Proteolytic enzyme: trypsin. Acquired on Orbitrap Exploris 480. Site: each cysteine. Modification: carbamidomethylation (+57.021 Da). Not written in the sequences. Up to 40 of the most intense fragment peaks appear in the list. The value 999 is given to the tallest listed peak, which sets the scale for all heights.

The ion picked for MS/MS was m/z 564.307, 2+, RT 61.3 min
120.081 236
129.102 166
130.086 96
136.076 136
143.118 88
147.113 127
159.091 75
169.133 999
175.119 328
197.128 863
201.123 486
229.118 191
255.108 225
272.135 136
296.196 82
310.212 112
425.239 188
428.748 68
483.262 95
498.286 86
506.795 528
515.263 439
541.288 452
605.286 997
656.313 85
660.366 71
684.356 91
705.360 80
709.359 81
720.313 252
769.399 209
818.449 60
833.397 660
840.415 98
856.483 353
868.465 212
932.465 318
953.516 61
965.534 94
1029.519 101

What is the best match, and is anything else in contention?
  DRPVWWIR (high)

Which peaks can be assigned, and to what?
mz,ion
159.091,imm W
175.119,y_1
255.108,b_2-NH3
272.135,b_2
428.748,y_6++
498.286,y_7-NH3++
506.795,y_7++
660.366,y_4
840.415,b_6
856.483,y_6
Likely also present: VPVLDPM[Oxidation]WR [z=2] - b_2 197.128, b_3 296.196, y_4 605.286, y_5 720.313, y_6 833.397, y_7 932.465, y_8 1029.519